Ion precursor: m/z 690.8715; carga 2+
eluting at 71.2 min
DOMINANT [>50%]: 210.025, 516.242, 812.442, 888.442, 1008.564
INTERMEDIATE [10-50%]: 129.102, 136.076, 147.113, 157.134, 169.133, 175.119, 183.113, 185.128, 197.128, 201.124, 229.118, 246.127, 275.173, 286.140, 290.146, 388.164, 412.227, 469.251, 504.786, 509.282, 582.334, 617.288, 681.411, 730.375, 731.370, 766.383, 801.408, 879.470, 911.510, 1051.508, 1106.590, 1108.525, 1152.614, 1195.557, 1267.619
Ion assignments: 147.11 (y1), 275.17 (y2), 412.23 (y3), 469.25 (y4), 582.33 (y5), 681.41 (y6), 812.44 (y7), 911.51 (y8), 1008.56 (y9), 504.79 (y9 2+), 1152.61 (y11), 229.12 (b2), 286.14 (b3), 129.10 (y1-H2O), 201.12 (a2)
Putative IDs:
* LDGSPVMVIGHQK (0.99)
Elemental formula: C60H101N17O18S
Intensity explained: 40%
From protein: Acetyl-coenzyme A carboxylase carboxyl transferase subunit alpha (accA, Q9HXZ2)
Protein's organism: Pseudomonas aeruginosa
Precursor neutral mass: 1379.728 Da
Order not fixed by the main ion series: L1-D2
Apparently also in the isolation window: IASGYSALTPEDR, 2+, precursor 690.34. Ions: 175.12 (y1), 185.13 (b2), 290.15 (y2), 516.24 (y4), 617.29 (y5), 730.38 (y6), 801.41 (y7), 888.44 (y8), 1051.51 (y9), 1108.53 (y10), 1195.56 (y11)

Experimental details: organism=Pseudomonas aeruginosa PAO1. Recorded for this sample: strain: PAO1; material: cell lysate; medium: iron-starvation medium. The digest was prepared with trypsin. Instrument for these spectra: Q Exactive.